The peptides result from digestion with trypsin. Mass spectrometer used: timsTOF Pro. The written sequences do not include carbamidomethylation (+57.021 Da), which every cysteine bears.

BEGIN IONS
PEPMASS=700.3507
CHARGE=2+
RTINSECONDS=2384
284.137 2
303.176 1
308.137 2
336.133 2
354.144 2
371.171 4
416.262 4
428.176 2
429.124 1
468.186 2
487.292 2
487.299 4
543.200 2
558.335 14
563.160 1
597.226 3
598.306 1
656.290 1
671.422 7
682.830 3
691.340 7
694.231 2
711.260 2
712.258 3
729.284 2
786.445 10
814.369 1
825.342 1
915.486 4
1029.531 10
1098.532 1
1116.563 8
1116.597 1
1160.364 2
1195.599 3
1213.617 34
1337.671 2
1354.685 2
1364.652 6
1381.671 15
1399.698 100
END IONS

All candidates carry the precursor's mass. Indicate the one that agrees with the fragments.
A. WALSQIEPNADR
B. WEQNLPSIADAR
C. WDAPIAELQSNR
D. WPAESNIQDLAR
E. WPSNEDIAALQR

E: WPSNEDIAALQR. How many b and y ions match? 1 for A, 1 for B, 1 for C, 3 for D and 13 for E.

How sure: high, 99%
Peak labels:
1399.698  precursor
1213.617  y11
558.335  y5
786.445  y7
1029.531  y9
1116.563  y10
671.422  y6
691.340  precursor-H2O(2+)
487.299  y4
915.486  y8
416.262  y3
371.171  b3
1195.599  y11-H2O
597.226  b5-NH3
712.258  b6-NH3
543.200  internal PSNED
284.137  b2
428.176  internal PSNE
729.284  b6
468.186  b4-NH3
303.176  y2
825.342  b7-NH3
656.290  internal PSNEDI
598.306  y11-H2O(2+)